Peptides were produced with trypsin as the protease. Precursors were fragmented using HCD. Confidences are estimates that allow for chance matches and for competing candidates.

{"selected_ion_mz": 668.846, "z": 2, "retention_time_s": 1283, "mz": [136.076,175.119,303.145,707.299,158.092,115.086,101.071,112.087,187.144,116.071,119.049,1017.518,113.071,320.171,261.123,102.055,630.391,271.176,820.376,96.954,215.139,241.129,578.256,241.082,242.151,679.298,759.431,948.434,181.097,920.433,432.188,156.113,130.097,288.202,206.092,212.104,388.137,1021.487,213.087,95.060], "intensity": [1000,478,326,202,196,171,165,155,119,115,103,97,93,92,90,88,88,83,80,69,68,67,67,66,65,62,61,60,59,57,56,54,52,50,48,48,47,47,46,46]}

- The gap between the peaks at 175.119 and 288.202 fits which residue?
  A gap of 113.083 fits leucine or isoleucine (L/I), residue mass 113.084.

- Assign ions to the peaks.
  101.071: imm(Q); 102.055: imm(E); 112.087: imm(R-NH3); 136.076: imm(Y); 158.092: y1-NH3; 175.119: y1; 187.144: internal-TL-CO; 215.139: internal-TL; 242.151: internal-LQ; 271.176: y2-NH3; 288.202: y2; 303.145: b2-NH3; 320.171: b2; 432.188: b3-NH3; 578.256: b4; 630.391: y5; 679.298: a5; 707.299: b5; 759.431: y6; 820.376: b6; 948.434: b7; 1017.518: y8

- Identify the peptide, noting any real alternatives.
  #1 YREEELQTLR | secure, 99%

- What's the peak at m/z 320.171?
  That peak, m/z 320.171, is b2: the first 2 residues (YR), charge 1+.

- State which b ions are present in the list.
  b2, b4, b5, b6 and b7.